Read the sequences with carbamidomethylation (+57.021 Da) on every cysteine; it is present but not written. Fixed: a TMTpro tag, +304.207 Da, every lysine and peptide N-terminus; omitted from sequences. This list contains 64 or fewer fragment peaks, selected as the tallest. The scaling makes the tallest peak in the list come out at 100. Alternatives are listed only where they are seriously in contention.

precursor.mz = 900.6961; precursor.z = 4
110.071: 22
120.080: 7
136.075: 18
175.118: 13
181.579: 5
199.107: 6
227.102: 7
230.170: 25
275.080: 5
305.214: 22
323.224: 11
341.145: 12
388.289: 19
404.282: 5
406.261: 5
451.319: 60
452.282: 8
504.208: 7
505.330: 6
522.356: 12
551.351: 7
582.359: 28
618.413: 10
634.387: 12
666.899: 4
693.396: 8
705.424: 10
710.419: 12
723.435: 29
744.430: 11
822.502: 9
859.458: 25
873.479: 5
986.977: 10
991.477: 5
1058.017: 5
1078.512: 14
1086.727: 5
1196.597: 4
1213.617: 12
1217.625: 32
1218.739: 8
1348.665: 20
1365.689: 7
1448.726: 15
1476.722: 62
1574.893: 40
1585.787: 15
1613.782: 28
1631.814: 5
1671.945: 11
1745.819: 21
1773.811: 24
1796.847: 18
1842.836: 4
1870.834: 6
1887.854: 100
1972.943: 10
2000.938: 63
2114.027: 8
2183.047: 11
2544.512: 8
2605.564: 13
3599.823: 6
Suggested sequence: ARPDDLMNMQHCNLLCLPENYQMK
Reliability: 0.99
Other contenders: n/a
PTMs: only the fixed ones; Molecular formula: C140[13C]14H249N39[15N]4O45S5; Calculated mass: 3598.7472 Da; Error: +2.2 ppm; Intensity explained: 65%; Bond coverage: 15 of 23; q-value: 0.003; Observed mass: 3598.755 Da; Residues whose order the peaks leave open: A1-D4, L6-N8, C16-L17, P18-N20
Peak identities:
110.07  H immonium
136.08  Y immonium
199.11  PE-CO internal
227.10  PE internal
275.08  CN internal
305.21  intact tag
341.15  PEN internal
451.32  y1
504.21  PENY internal
582.36  y2
693.40  y3-NH3
710.42  y3
744.43  b4
859.46  b5
873.48  y4
1196.60  y7-NH3
1213.62  y7
1217.63  b8
1348.67  b9
1448.73  a10
1476.72  b10
1585.79  a11
1613.78  b11
1745.82  a12
1773.81  b12
1870.83  b13-NH3
1887.85  b13
1972.94  a14
2000.94  b14
2114.03  b15

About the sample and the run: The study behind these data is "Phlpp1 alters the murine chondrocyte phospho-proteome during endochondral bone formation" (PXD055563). The biological source of the sample is Mus musculus. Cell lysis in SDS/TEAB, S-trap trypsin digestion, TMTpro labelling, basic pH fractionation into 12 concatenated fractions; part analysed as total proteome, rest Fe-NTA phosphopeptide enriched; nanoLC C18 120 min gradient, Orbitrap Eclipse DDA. The protease used was trypsin.